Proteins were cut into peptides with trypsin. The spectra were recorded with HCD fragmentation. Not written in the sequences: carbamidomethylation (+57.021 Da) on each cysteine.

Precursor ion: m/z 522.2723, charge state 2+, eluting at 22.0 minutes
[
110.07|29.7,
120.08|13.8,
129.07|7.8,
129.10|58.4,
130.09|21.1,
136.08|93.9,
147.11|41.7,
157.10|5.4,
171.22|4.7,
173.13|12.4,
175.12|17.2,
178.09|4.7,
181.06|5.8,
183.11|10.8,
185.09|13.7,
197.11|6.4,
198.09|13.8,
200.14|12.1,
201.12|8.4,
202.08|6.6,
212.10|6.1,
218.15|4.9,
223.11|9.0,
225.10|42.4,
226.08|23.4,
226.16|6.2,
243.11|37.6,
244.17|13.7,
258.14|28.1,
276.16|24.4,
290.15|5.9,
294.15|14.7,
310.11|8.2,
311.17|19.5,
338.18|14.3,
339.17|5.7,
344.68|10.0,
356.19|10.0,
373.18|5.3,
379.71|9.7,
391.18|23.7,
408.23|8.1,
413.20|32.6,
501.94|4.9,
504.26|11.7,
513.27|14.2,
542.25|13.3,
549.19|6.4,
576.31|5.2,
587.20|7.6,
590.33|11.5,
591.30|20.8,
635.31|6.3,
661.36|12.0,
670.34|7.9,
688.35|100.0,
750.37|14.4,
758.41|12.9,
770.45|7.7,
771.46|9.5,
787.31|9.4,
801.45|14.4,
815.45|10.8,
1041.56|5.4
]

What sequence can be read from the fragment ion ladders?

Precursor at m/z 522.2723 and 2+, hence neutral mass 1042.530 Da.

Start at 19.018 (water plus a proton) and follow the y series from the C-terminus:
y1 147.11: +128.09 = K
y2 276.16: +129.05 = E
y3 391.18: +115.02 = D
y4 504.26: +113.08 = L/I
y5 591.30: +87.04 = S
y6 688.35: +97.05 = P
y7 801.45: +113.10 = L/I
The gap from the last y ion to the whole peptide (MH+) is 242.09, which corresponds to a gap that could be N + Q

Beginning at a proton (1.007), read the b ions from the N-terminus:
b2 243.11: +242.10 = a gap that could be N + Q
b3 356.19: +113.08 = L/I

Reading, N- to C-terminus: <242.10>LPSLDEK (unresolved stretches are given as masses). L = Leu or Ile.

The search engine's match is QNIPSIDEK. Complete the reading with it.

The gap of 242.10 is QN, calculated 242.102.
Peptide mass: 1042.529 Da (calculated).

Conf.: 0.99
Peaks accounted for: y1-H2O at 129.10, y1-NH3 at 130.09, y1 at 147.11, int PS-CO at 157.10, int SI-CO at 173.13, int SI-H2O at 183.11, int PS at 185.09, int SI at 201.12, b2-H2O at 225.10, b2-NH3 at 226.08, b2 at 243.11, y2-H2O at 258.14, y2 at 276.16, b3-H2O at 338.18, b3-NH3 at 339.17, y6++ at 344.68, b3 at 356.19, y3-H2O at 373.18, y3 at 391.18, int PSID at 413.20, y4 at 504.26, parent-H2O++ at 513.27, int PSIDE at 542.25, y5 at 591.30, y6-H2O at 670.34, y6 at 688.35, b7-H2O at 750.37, y7 at 801.45